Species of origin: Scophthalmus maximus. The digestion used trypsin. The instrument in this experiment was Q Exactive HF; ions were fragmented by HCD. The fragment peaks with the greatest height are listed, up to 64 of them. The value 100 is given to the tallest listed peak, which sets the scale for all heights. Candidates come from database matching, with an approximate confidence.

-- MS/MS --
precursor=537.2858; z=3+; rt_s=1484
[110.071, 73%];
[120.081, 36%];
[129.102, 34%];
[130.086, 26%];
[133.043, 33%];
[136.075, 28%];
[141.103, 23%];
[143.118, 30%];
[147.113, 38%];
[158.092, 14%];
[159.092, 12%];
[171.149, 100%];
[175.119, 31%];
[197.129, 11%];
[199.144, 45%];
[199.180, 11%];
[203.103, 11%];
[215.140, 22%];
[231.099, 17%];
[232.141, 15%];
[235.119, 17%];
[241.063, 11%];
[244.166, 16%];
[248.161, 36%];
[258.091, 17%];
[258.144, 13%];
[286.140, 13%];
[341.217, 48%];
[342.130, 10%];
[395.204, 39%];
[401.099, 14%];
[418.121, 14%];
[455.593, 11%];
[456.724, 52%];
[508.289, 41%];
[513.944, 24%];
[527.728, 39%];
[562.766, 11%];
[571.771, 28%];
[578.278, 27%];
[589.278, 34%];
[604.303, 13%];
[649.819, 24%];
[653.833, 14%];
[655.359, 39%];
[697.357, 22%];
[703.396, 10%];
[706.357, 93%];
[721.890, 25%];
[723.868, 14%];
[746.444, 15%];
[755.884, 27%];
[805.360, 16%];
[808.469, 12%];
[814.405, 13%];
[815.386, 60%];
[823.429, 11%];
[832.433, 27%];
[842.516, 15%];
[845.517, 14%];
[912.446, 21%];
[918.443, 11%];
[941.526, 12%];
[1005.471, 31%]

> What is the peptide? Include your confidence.
* VVLGVHSLSEPEDTK	confident

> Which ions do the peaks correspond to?
110.071 (Imm-H), 129.102 (y1-H2O), 130.086 (y1-NH3), 147.113 (y1), 171.149 (a2), 199.144 (b2), 248.161 (y2), 286.140 (y5-H2O^2), 342.130 (internal-PED), 562.766 (y10-H2O^2), 571.771 (y10^2), 589.278 (y5), 649.819 (y12^2), 697.357 (y13-H2O^2), 706.357 (y13^2), 755.884 (y14^2), 805.360 (y7), 918.443 (y8), 1005.471 (y9)
Apparently also in the isolation window: C(cam)PC(cam)FIYGR (2+), giving 175.119 (y1), 232.141 (y2), 258.091 (b2), 395.204 (y3), 418.121 (b3), 508.289 (y4), 655.359 (y5), 815.386 (y6), 912.446 (y7)